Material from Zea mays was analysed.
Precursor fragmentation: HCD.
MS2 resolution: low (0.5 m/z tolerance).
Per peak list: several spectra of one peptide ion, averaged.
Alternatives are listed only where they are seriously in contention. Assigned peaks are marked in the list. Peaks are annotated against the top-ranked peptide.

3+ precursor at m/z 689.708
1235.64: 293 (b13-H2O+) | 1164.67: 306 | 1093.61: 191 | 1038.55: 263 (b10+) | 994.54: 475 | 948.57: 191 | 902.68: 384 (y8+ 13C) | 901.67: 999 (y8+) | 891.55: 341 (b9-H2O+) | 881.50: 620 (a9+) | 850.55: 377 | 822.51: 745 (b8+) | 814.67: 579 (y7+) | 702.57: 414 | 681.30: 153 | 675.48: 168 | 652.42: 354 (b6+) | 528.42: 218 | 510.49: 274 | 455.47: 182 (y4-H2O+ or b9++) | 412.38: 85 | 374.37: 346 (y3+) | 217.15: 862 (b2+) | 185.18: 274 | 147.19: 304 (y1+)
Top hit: SELGHQGLSEGASLVEVVKK
Confidence in the match: highly likely
Competing matches: none in contention
Modified residues: none | Chemical formula: C89H151N25O31 | Theoretical neutral mass: 2066.1008 Da | Matched intensity: 67% | Order not shown by the fragments: S1-E2, L3-Q6, G7-L8, S9-E10, G11-A12, L14-V17, V18-K19